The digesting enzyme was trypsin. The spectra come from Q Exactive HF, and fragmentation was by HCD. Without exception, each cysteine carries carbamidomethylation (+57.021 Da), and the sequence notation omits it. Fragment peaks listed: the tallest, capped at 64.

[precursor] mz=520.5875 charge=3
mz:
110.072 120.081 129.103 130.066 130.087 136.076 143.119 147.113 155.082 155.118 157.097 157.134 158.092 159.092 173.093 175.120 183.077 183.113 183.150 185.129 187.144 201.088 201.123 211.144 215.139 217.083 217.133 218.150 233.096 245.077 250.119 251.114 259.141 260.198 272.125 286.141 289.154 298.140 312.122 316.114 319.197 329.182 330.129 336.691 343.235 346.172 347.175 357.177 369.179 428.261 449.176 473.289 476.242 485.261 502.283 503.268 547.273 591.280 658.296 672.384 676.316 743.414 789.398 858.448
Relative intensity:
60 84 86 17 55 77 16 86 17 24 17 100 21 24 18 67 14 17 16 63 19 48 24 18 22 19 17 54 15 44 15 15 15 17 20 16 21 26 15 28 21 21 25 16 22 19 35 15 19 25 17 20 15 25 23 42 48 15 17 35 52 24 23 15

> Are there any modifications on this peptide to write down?
No.

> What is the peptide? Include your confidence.
ALDEAEAALEAEEAK - 99%

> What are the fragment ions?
{"y1-H2O": 129.103, "y1-NH3": 130.087, "y1": 147.113, "a2": 157.134, "b2": 185.129, "y2-NH3": 201.123, "y2": 218.150, "internal AEA": 272.125, "internal EAE-H2O": 312.122, "internal DEA": 316.114, "y3-H2O": 329.182, "internal EAE": 330.129, "y5": 547.273, "y6": 676.316, "y7": 789.398}

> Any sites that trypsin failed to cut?
No site was missed.

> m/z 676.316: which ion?
The peak at m/z 676.316 is the ion y6, which here means the last 6 residues (EAEEAK), charge 1+.

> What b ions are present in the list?
b2.